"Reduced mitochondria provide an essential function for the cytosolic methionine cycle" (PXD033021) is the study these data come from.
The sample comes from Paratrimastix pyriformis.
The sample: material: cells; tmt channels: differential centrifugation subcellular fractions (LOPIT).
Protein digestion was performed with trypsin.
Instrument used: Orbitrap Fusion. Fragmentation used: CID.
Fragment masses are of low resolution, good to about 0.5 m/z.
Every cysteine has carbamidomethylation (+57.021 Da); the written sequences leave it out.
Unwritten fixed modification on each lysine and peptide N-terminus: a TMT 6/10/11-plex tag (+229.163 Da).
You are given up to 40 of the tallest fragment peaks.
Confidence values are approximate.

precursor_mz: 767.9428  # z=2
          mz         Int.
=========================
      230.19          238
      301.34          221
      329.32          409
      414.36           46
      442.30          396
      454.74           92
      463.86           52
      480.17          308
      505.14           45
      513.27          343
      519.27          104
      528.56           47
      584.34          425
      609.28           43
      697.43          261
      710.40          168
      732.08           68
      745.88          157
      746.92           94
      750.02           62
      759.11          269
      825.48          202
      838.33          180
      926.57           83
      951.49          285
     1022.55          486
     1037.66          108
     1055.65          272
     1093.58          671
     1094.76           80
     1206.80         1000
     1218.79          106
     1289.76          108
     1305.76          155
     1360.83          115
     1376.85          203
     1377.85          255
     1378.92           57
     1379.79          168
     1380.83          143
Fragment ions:
m/z 480.17: y_4
m/z 609.28: y_5
m/z 710.40: y_6
m/z 838.33: y_7
m/z 951.49: y_8
m/z 1022.55: y_9
m/z 1093.58: y_10
m/z 1206.80: y_11
m/z 329.32: b_1
m/z 442.30: b_2
m/z 513.27: b_3
m/z 584.34: b_4
m/z 697.43: b_5
m/z 825.48: b_6
m/z 926.57: b_7
m/z 1055.65: b_8
m/z 1218.79: b_9
m/z 1289.76: b_10
m/z 1360.83: b_11
m/z 1037.66: b_8-H2O
m/z 301.34: a_1
m/z 414.36: a_2
m/z 759.11: parent-H2O^2
m/z 1094.76: y_10 iso1
Putative IDs:
* VLAALQTEYAAR, probability 99%
Molecular formula: C66[13C]4H116N17[15N]O20; Precursor error: -0.5 ppm; Explained intensity: 77%; Bonds covered: 11 of 11; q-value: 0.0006; Protein: Uncharacterized protein (PAPYR_10120, A0ABQ8UCE1); Position in protein: 436-447; Neutral mass: 1533.871 Da; Order taken from the database: none